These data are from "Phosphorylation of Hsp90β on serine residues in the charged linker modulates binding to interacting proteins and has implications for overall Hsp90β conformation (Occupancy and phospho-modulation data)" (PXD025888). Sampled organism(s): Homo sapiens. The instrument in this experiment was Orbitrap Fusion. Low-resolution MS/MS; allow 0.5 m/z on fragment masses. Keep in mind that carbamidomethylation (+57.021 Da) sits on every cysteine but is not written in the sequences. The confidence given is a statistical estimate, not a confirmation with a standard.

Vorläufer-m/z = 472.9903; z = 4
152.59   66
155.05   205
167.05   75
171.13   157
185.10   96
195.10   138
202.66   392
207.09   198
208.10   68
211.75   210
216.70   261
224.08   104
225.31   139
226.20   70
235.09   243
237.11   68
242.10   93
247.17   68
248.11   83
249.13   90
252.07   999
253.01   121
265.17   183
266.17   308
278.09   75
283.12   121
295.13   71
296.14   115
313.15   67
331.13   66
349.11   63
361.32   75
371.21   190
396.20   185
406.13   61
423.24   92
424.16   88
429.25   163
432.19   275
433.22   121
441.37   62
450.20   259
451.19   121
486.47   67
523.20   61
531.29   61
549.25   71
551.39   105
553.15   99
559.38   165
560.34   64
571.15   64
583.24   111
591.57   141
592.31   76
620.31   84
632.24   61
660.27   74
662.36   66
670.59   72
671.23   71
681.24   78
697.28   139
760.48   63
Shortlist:
#1 HNPTVTGHQEQTYLQK[+8.0142] (99%)
Modified residues: a heavy SILAC label on K16
Chemical formula: C75[13C]6H125N23[15N]2O27
Calculated monoisotopic mass: 1887.9319 Da
Error: +0.1 ppm
Explained intensity: 43%
Source protein: La-related protein 4 (LARP4, Q71RC2)
Organism: Homo sapiens
Precursor neutral mass: 1887.932 Da
Stretches of unproven order: H1-N2, G7-H8, Q9-E10
Identified fragments: b(2) at 252.07, y(2)-NH3 or b(5)-H2O++ at 266.17, b(4)-H2O at 432.19, b(4) at 450.20, b(2)-NH3 at 235.09, y(1) at 155.05, y(3) at 396.20, y(2)-H2O at 265.17, y(4) at 559.38, y(2) at 283.12, b(10)++ at 551.39, a(2) at 224.08, y(10)++ at 620.31, y(5) at 660.27, b(5) at 549.25, y(4) M+1 at 560.34, b(3) at 349.11, b(6)-H2O at 632.24, b(5)-H2O at 531.29, y(8)++ at 523.20